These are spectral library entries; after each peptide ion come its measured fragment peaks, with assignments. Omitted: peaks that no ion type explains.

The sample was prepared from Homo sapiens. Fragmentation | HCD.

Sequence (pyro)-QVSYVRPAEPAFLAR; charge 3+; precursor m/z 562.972
120.081 (8) F immonium
136.076 (63) Y immonium
141.103 (19) int(PA-CO)
157.109 (3) y1-H2O
158.093 (3) y1-NH3
169.098 (24) int(PA)
175.120 (14) y1
183.114 (17) a2
211.108 (6) b2
223.109 (29) int(SY-CO)
229.131 (4) y2-NH3
246.157 (12) y2
251.104 (7) int(SY)
256.178 (5) int(VR)
270.146 (3) a3
280.131 (3) b3-H2O
298.141 (22) b3
316.167 (5) int(PAF)
325.200 (4) int(RPA)
337.704 (54) y6++
359.241 (24) y3
419.242 (2) int(YVR)
424.267 (3) int(VRPA)
433.210 (17) a4
443.194 (23) b4-H2O
454.243 (35) int(RPAE)
461.205 (25) b4
486.269 (2) y9++
489.287 (2) y4-NH3
506.312 (83) y4
532.279 (5) a5
560.271 (7) b5
577.348 (46) y5
604.851 (6) y11-H2O++
605.352 (6) y11-H2O++ isotope
613.856 (49) y11++
674.401 (100) y6
695.390 (9) y12++
695.889 (10) y12++ isotope
716.375 (22) b6
738.904 (8) y13++
874.474 (2) y8
884.466 (9) b8
971.535 (10) y9
985.515 (6) a9
1013.509 (53) b9
1181.601 (3) b11
Confidence: 0.99

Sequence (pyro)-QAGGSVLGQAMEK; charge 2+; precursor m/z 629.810
147.113 (6) y1
158.093 (6) int(GQ-CO)
186.088 (12) int(GQ)
276.156 (5) y2
297.121 (22) b4
366.142 (38) b5-H2O
384.151 (20) b5
407.197 (13) y3
455.226 (5) a6
465.211 (51) b6-H2O
478.236 (16) y4
483.220 (35) b6
501.255 (3) y10-H2O++
596.305 (15) b7
606.293 (4) y5
621.303 (6) precursor-NH3++
663.315 (100) y6
776.399 (97) y7
852.421 (6) b10
875.471 (17) y8
962.501 (4) y9
Confidence: 0.99

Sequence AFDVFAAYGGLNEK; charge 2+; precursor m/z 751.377
120.082 (32) F immonium
191.119 (52) a2
219.115 (37) b2
263.104 (16) int(FD)
276.157 (5) y2
334.142 (100) b3
362.175 (6) int(FDV)
390.201 (21) y3
405.217 (21) a4
433.211 (22) b4
560.303 (9) y5
617.327 (27) y6
780.395 (37) y7
851.426 (37) y8
922.470 (45) y9
1069.539 (46) y10
1168.599 (6) y11
Confidence: 0.99

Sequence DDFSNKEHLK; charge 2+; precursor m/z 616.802
110.072 (9) H immonium
120.081 (100) F immonium
129.103 (42) y1-H2O
130.087 (21) y1-NH3
147.113 (41) y1
203.067 (10) a2
231.062 (25) b2
235.109 (13) int(FS)
242.188 (5) y2-H2O
251.151 (23) int(HL)
260.198 (33) y2
378.132 (9) b3
397.258 (26) y3
428.240 (9) y7++
447.158 (7) b4-H2O
487.206 (31) b8++
492.769 (7) y8-H2O++
501.773 (72) y8++
526.300 (12) y4
550.778 (9) y9-NH3++
559.289 (44) y9++
607.796 (23) precursor-H2O++
608.292 (26) precursor-NH3++
654.399 (8) y5
751.409 (7) y6-NH3
768.434 (20) y6
836.343 (25) b7
855.473 (62) y7
945.405 (10) a8
973.404 (31) b8
1002.549 (12) y8
1086.488 (26) b9
Confidence: 0.99

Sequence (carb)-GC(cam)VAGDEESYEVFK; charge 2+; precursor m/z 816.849
102.055 (3) E immonium
120.081 (6) F immonium
129.102 (10) y1-H2O
130.086 (6) y1-NH3
133.043 (20) C(cam) immonium
136.076 (15) Y immonium
147.113 (16) y1
232.111 (9) int(C(cam)V-CO)
233.070 (14) a2
245.077 (4) int(DE)
259.093 (4) int(EE)
260.108 (3) int(C(cam)V)
261.065 (100) b2
276.171 (3) y2-H2O
293.114 (7) int(YE)
294.181 (24) y2
302.100 (3) int(GDE)
332.138 (10) a3
360.134 (46) b3
380.144 (7) int(ESY)
392.180 (4) int(YEV)
393.249 (14) y3
431.140 (4) int(GDEE)
431.171 (10) b4
479.213 (3) int(SYEV)
504.282 (4) y4-H2O
509.188 (4) int(EESY)
522.292 (15) y4
685.356 (9) y5
772.389 (13) y6
883.423 (3) y7-H2O
901.430 (6) y7
1030.469 (10) y8
1145.497 (5) y9
1202.520 (35) y10
1273.557 (29) y11
Confidence: 0.99